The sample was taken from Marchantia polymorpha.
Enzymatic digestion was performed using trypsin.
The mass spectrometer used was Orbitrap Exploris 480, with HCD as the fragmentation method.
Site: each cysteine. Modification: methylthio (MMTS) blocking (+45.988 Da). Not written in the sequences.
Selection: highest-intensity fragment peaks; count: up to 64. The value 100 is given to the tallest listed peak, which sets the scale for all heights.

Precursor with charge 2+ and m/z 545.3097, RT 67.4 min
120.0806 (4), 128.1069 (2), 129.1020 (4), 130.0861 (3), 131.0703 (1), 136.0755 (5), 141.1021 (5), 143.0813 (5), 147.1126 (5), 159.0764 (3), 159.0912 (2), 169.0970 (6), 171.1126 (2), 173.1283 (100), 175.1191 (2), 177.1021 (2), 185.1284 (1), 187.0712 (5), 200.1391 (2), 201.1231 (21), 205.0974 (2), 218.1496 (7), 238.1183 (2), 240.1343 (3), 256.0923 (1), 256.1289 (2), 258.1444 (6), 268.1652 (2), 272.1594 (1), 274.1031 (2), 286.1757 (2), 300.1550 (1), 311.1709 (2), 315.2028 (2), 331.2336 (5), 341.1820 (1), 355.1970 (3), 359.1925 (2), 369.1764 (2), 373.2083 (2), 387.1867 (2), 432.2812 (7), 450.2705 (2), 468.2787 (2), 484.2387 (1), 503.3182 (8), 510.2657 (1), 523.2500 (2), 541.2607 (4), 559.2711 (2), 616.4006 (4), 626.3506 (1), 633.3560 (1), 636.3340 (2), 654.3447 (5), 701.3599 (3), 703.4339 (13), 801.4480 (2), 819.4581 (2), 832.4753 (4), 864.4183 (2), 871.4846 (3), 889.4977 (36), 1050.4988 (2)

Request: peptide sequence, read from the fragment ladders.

The precursor's neutral mass is 1088.605 Da, given m/z 545.3097 and charge 2+.

y ions in order from the C-terminus, measured from water plus a proton (19.018):
y1 147.1126: +128.0948 = K
y2 218.1496: +71.0370 = A
y3 331.2336: +113.0840 = L/I
y4 432.2812: +101.0476 = T
y5 503.3182: +71.0370 = A
y6 616.4006: +113.0824 = L/I
y7 703.4339: +87.0333 = S
y8 832.4753: +129.0414 = E
y9 889.4977: +57.0224 = G
Mass difference, last y ion to MH+: 200.11 = a gap consistent with L/I + S, or T + V

b series, read from the N-terminus, beginning at a proton (1.007):
b2 201.1231: +200.1158 = a gap consistent with L/I + S, or T + V
b3 258.1444: +57.0213 = G
b4 387.1867: +129.0423 = E

So far the sequence reads <200.1158>GESLATLAK, with masses in place of the unread parts. Any L could be I.

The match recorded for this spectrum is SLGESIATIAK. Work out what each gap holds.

SL weighs 200.116, for the gap of 200.1158.
The whole peptide comes to 1088.608 Da, against 1088.605 measured.

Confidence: confident
Peak labels: y1 (147.1126), y2 (218.1496), y3 (331.2336), y4 (432.2812), y5 (503.3182), y6 (616.4006), y7 (703.4339), y8 (832.4753), y9 (889.4977), b2 (201.1231), b3 (258.1444), b4 (387.1867), y1-18 (129.1020), y1-17 (130.0861), y2-18 (200.1391), y9-18 (871.4846), b3-18 (240.1343), b4-18 (369.1764), a2 (173.1283), a4 (359.1925), internal GE-28 (159.0764), internal LG (171.1126), internal IA (185.1284), internal GE (187.0712), internal GES-18 (256.0923), internal IAT-18 (268.1652), internal SIA (272.1594), internal GES (274.1031), internal IAT (286.1757), internal LGE (300.1550), internal SIAT (373.2083)